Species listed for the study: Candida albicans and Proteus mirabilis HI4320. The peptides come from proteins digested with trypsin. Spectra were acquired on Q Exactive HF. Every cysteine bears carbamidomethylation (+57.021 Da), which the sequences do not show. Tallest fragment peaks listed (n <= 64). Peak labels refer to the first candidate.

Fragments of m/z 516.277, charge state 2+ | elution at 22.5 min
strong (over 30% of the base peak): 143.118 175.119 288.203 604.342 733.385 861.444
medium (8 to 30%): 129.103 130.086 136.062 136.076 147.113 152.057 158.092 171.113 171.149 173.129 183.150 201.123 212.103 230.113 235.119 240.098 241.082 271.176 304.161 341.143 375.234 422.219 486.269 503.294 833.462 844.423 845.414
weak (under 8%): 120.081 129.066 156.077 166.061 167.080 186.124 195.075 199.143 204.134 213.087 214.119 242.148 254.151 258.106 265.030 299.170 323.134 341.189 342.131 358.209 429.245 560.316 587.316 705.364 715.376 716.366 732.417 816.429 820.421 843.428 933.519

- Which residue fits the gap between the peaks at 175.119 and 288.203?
  The gap equals 113.084 and corresponds to leucine or isoleucine (L/I), which has a residue mass of 113.084.

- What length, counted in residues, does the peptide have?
  Length: 9 residues.

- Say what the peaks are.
  y1+ +R 175.119 | y2+ +I 288.203 | y3+ +S 375.234 | y4+ +Q 503.294 | y5+ +T 604.342 | y6+ +E 733.385 | y7+ +Q 861.444 | b2+ +GI 171.113 | b3+ +Q 299.170 | y1-NH3+ 158.092 | y3-NH3+ 358.209 | y4-NH3+ 486.269 | y5-NH3+ 587.316 | y6-H2O+ 715.376 | y7-H2O+ 843.428 | y7-NH3+ 844.423 | y7-H2O++ 422.219 | a2+ 143.118 | a3+ 271.176 | SI-CO internal 173.129 | SI internal 201.123 | TQ-H2O internal 212.103 | TQ internal 230.113 | QE-H2O internal 240.098 | IQ internal 242.148 | QE internal 258.106

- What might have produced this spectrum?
  * GIQETQSIR (prob. 99%)

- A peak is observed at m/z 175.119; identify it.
  What appears at m/z 175.119 is y1+, namely the last residue (R), charge 1+.